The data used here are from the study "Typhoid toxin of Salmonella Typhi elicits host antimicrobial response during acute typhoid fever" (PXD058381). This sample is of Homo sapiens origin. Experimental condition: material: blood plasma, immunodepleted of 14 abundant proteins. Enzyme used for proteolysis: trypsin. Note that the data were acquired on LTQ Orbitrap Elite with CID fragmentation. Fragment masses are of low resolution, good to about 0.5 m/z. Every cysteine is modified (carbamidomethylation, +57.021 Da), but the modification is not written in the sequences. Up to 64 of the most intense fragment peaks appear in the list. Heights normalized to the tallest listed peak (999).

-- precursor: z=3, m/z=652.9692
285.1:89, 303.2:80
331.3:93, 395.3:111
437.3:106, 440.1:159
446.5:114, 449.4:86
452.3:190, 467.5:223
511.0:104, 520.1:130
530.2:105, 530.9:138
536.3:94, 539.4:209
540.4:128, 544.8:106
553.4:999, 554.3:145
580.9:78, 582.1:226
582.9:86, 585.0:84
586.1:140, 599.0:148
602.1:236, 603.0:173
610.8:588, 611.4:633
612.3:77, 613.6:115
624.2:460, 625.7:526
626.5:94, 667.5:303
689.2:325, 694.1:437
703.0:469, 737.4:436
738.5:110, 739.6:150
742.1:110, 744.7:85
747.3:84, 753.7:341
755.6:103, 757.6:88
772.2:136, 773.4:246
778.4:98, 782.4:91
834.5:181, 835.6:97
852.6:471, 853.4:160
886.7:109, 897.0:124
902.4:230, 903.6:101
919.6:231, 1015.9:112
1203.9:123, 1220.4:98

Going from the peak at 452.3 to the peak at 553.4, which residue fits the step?
Gap 101.1: threonine (T), residue mass 101.0.

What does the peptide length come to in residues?
16 residues long.

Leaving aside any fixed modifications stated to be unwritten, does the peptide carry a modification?
Yes. To report: oxidation on M15.

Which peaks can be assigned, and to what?
y3 = 395.3 | y4 = 452.3 | y9++ = 520.1 | y5-NH3 = 536.3 | y5 = 553.4 | y5 isotope = 554.3 | b9++ or y15+++ = 610.8 | y6 = 624.2 | b10++ = 667.5 | b11-H2O++ = 694.1 | b11++ = 703.0 | y7 = 737.4 | y7 isotope = 738.5 | b12++ = 753.7 | b6 = 772.2 | y8 = 852.6 | y8 isotope = 853.4 | y14++ = 886.7 | b7-NH3 = 902.4 | b7-NH3 isotope = 903.6 | b7 = 919.6 | b9 = 1220.4

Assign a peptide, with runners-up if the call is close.
QGDREWFWDLATGTM(+15.99)K
Probability: 0.99